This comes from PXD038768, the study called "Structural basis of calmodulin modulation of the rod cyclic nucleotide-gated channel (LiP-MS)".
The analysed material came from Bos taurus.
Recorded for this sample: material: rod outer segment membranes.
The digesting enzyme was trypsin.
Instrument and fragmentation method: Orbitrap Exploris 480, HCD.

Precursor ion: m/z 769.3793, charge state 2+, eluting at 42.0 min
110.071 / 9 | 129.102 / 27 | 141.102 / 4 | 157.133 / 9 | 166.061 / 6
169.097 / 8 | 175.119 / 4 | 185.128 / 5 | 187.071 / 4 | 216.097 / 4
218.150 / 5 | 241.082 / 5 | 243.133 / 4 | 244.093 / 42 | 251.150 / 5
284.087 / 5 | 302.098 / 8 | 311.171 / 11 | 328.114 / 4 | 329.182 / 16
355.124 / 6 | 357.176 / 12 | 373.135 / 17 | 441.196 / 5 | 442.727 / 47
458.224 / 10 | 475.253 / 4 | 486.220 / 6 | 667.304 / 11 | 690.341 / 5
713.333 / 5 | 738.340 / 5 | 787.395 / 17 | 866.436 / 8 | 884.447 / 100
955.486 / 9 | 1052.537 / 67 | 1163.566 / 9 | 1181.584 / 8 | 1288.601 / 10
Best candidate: GDAIEPAPPSQGAEAK - 0.99
Elemental formula: C65H104N18O25; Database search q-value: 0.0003; From protein: MARCKS-related protein (MARCKSL1, Q0VBZ9); Measured neutral mass: 1536.744 Da; Stretches of unproven order: G1-A3, S10-Q11, G12-E14, A15-K16
Interpreted peaks:
- 129.10: y1-H2O
- 141.10: internal PA-CO
- 157.13: internal AI-CO
- 169.10: internal PA
- 185.13: internal AI
- 187.07: internal DA
- 216.10: a3
- 218.15: y2
- 243.13: internal IE
- 244.09: b3
- 329.18: y3-H2O
- 357.18: b4
- 442.73: y9++
- 458.22: y5-NH3
- 475.25: y5
- 486.22: b5
- 690.34: y7
- 787.40: y8
- 866.44: y9-H2O
- 884.45: y9
- 955.49: y10
- 1052.54: y11
- 1163.57: y12-H2O
- 1181.58: y12